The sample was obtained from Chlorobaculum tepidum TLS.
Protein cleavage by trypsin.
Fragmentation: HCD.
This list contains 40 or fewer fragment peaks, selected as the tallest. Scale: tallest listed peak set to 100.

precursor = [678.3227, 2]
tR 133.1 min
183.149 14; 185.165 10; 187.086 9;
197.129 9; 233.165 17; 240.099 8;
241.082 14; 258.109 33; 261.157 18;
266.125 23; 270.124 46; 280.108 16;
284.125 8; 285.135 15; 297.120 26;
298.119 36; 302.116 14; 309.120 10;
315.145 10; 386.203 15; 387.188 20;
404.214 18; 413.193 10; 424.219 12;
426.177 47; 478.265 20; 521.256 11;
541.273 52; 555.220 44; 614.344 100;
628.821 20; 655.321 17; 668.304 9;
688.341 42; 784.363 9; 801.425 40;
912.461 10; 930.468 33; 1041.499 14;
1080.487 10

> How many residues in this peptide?
Its length is 10 residues.

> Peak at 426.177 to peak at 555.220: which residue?
Observed 129.043, residue mass 129.043, matched to glutamate (E).

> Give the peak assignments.
y3 at 404.214, y4 at 541.273, y5 at 688.341, y6 at 801.425, y7 at 930.468, b2 at 298.119, b3 at 426.177, b4 at 555.220, b5 at 668.304, b8 at 1080.487, y3-H2O at 386.203, y3-NH3 at 387.188, y7-H2O at 912.461, y8-NH3 at 1041.499, y8-NH3(2+) at 521.256, b2-H2O at 280.108, a2 at 270.124, int QE-H2O at 240.099, int QE at 258.109, int HQ at 266.125, int FH at 285.135, int WQ at 315.145, int FHQ at 413.193

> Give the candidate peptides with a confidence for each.
(-17.03)-QWQELFHQEK 99%

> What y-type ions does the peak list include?
y3, y4, y5, y6 and y7.

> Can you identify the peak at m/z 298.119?
The peak at m/z 298.119 is b2: the first 2 residues (QW), charge 1+.

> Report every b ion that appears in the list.
b2, b3, b4, b5 and b8.

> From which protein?
Acetolactate synthase (ilvB, Q8KER5), residues 480 to 489.